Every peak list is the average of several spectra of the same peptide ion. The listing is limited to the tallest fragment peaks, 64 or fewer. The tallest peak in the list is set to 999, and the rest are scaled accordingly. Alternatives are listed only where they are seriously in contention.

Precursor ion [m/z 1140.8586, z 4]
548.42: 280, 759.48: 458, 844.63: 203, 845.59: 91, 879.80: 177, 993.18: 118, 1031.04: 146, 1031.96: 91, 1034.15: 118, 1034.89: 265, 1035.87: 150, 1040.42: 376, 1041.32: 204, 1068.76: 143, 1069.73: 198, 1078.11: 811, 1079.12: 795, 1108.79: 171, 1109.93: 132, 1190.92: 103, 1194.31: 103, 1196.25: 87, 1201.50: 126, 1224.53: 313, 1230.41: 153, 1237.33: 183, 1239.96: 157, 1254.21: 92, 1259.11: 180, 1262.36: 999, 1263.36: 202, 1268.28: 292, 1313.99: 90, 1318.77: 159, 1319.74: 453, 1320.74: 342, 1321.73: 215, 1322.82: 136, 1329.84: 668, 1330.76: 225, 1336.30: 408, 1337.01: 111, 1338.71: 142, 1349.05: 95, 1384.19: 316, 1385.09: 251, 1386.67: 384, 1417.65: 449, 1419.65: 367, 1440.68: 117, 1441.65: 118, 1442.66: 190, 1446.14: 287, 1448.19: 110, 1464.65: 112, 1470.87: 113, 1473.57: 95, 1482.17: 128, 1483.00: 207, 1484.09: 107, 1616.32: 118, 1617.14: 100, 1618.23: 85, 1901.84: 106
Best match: [iTRAQ8plex]-VLVLDGVIQLTERDEC[Carbamidomethyl]AYQEMITHLPLC[Carbamidomethyl]SIPNPK[iTRAQ8plex]
Est. probability: 99%
Elemental formula: C187[13C]14H331N51[15N]2O60S3; Bonds covered: 14 of 33; From protein: Spermidine synthase 1 (SPDSYN1, Q9ZUB3); Protein's organism: Arabidopsis thaliana; Order not shown by the fragments: V3-D5, G6-L10, T11-A17, Y18-Q19, T23-H24, P26-C28, S29-I30, P31-N32, P33-K34
Fragment assignments: y2 = 548.42, y4 = 759.48, b5 = 844.63, b5 M+1 = 845.59, b15++ or y22+++ = 993.18, b24+++ = 1040.42, y24+++ = 1069.73, b25+++ = 1078.11, b17++ = 1108.79, b28+++ = 1201.50, y29+++ = 1239.96, b19++ = 1254.21, b30+++ = 1268.28, b20++ = 1318.77, y9 = 1329.84, y9 M+1 = 1330.76, b10-H2O = 1337.01, b32+++ = 1338.71, y32+++ = 1349.05, b21++ = 1384.19, y33+++ = 1386.67, b22++ = 1440.68, y10 = 1442.66, b25++ = 1616.32, b30++ = 1901.84

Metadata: The sample was obtained from Arabidopsis thaliana. Fragmentation by CID. Fragments were measured at unit resolution, so match them within 0.5 m/z.